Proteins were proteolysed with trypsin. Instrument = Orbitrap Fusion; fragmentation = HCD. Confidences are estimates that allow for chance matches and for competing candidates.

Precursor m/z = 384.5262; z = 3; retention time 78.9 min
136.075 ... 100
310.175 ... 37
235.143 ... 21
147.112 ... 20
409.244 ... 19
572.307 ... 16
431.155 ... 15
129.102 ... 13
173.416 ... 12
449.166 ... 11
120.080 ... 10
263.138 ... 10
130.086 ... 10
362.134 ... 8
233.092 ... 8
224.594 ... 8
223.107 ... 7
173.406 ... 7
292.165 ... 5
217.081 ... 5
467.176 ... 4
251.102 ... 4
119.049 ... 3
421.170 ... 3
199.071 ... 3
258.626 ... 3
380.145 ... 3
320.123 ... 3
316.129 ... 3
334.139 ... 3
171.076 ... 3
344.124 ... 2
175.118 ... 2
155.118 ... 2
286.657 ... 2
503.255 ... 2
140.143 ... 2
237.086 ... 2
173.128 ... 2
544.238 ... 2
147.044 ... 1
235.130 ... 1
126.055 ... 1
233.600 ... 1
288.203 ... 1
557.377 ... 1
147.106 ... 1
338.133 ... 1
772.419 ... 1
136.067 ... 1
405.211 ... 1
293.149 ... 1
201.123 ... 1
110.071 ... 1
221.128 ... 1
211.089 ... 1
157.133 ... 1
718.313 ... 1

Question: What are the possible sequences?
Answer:
1) ESYSIYVYK, probability 99%

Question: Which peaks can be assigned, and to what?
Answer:
129.102,y1-H2O+
130.086,y1-NH3+
136.075,imm(Y)
147.112,y1+
173.128,SI-CO internal
199.071,b2-H2O+
201.123,SI internal
217.081,b2+
223.107,SY-CO internal
233.092,SY-H2O internal
235.143,YV-CO internal
251.102,SY internal
263.138,YV internal
286.657,y4++
292.165,y2-H2O+
293.149,y2-NH3+
310.175,y2+
320.123,SYS-H2O internal
338.133,SYS internal
362.134,b3-H2O+
380.145,b3+
409.244,y3+
449.166,b4-H2O+
467.176,b4+
572.307,y4+
772.419,y6+

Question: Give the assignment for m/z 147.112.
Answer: The ion y1+ gives the peak at m/z 147.112; it corresponds to the last residue (K), charge 1+.

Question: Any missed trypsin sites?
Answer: No missed cleavages.

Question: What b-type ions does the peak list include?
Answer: b2, b3 and b4.

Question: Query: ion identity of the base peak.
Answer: m/z 136.075, ion imm(Y), the immonium ion of tyrosine.